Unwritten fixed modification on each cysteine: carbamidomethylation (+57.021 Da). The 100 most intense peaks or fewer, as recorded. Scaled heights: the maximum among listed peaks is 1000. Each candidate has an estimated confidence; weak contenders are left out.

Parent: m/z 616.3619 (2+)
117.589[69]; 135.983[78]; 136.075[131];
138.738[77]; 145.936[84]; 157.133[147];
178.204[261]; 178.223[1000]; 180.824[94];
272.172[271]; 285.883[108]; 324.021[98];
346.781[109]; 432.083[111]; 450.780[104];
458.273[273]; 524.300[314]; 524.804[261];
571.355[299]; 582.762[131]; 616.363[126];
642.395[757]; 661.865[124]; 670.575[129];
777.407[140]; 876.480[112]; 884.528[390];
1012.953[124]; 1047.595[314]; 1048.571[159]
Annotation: y2 +PR (272.172), y4 +SV (458.273), y5 +I (571.355), y6 +A (642.395), y7 +K[GG] (884.528), y8 +Y (1047.595), y8(2+) (524.300), a2 (157.133), prec(2+) (616.363), Imm-Y (136.075), y8(2+)+i (524.804)
Candidate peptides:
1. ALYK[GG]AISVPR 0.99
Modifications: a diglycine remnant of ubiquitin on K4
Explained intensity: 51%
Bonds covered: 6 of 9
Source protein: Desmoplakin (DSP, P15924)
Protein's organism: Homo sapiens
Measured neutral mass: 1230.709 Da
Residues whose order the peaks leave open: A1-L2, S7-V8, P9-R10

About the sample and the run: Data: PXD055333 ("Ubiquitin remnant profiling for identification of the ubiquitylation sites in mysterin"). Taxonomy: Homo sapiens. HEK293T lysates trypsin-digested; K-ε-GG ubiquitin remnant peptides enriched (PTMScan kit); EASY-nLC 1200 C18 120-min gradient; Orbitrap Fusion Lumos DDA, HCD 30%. Sample conditions: strain: HEK293T; material: cells; extract: K-ε-GG ubiquitin remnant peptide enrichment. Proteins were subjected to digestion with trypsin. Fragmentation by HCD; spectra measured on Orbitrap Fusion Lumos.